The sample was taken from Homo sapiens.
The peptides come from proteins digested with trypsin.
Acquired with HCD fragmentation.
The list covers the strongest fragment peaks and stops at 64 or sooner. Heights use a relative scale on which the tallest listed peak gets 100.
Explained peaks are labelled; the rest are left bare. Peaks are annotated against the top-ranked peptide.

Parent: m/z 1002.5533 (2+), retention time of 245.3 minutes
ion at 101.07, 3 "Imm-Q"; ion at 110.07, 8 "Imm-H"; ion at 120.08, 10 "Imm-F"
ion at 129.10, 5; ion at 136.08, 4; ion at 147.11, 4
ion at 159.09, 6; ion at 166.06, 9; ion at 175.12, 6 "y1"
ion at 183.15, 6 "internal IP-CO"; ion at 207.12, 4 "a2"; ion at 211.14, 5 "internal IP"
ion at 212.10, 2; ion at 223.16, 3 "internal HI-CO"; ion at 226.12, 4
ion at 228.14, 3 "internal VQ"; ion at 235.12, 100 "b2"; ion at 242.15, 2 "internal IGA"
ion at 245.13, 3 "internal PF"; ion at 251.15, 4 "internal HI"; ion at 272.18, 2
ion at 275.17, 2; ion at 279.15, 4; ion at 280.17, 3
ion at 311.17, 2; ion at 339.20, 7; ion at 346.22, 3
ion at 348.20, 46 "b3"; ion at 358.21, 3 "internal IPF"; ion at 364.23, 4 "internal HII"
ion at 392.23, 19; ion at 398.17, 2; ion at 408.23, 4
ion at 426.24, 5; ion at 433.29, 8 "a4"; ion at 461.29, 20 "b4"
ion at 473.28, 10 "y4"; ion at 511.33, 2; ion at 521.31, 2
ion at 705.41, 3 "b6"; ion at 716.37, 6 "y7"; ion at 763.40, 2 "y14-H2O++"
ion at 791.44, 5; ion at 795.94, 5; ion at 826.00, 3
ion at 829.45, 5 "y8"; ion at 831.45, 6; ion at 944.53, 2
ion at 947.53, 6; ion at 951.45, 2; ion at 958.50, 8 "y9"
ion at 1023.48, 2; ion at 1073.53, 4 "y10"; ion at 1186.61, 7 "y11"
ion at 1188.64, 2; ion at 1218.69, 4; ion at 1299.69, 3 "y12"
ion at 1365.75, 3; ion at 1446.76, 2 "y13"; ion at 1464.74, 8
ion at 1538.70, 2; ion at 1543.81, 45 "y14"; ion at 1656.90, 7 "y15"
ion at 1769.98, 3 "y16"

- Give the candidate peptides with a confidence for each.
  PHIIPFILDEIGADVQAR - near certain
Likely interfering peptide: WLDPGAFGTLGVGAGFALGAK/2 at m/z 1003.03, with y1 147.11, y3 275.17, y9 791.44, y11 947.53, y14 1218.69, y15 1365.75